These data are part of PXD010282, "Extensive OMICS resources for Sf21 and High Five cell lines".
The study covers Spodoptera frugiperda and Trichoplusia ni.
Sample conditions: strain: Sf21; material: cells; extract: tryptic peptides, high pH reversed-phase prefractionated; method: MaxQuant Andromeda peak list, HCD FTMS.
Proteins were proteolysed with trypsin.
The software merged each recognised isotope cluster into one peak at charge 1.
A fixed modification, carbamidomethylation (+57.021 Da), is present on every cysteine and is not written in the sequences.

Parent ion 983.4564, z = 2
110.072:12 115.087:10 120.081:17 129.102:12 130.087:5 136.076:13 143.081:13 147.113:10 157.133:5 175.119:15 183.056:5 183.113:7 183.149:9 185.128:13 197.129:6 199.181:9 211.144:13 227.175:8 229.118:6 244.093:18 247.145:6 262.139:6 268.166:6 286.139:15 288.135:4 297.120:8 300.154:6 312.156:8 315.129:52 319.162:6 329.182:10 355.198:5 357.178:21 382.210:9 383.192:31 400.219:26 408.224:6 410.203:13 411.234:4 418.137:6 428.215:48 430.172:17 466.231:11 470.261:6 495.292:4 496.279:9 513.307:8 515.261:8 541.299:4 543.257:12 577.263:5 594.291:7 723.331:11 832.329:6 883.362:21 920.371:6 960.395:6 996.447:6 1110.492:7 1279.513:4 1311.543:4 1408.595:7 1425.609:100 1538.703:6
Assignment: AAGDLIPW(+31.99)NICEQFGDK (strong, 90%)
Modifications: dioxidation on W8; Chemical formula: C86H128N22O29S; Theoretical neutral mass: 1964.8938 Da; Backbone bonds with an ion: 13 of 16; Stretches of unproven order: G3-D4, P7-W8
Marked peaks: 115.087 -> a2, 120.081 -> Imm-F, 129.102 -> y1-H2O, 130.087 -> y1-NH3, 143.081 -> b2, 147.113 -> y1, 183.149 -> internal-IP-CO, 199.181 -> internal-LI-CO, 211.144 -> internal-IP, 227.175 -> internal-LI, 229.118 -> internal-DL, 244.093 -> internal-AGD, 262.139 -> y2, 286.139 -> internal-GDL, 297.120 -> b4-H2O, 315.129 -> b4, 319.162 -> y3, 357.178 -> internal-AGDL, 400.219 -> a5, 410.203 -> b5-H2O, 418.137 -> internal-CEQ, 428.215 -> b5, 430.172 -> internal-PW(+31.99)N, 466.231 -> y4, 513.307 -> a6, 541.299 -> b6, 543.257 -> internal-IPW(+31.99)N, 577.263 -> y5-NH3, 594.291 -> y5, 723.331 -> y6, 832.329 -> internal-PW(+31.99)NICE, 883.362 -> y7, 996.447 -> y8, 1110.492 -> y9, 1311.543 -> y10-NH3, 1408.595 -> y11-NH3, 1425.609 -> y11, 1538.703 -> y12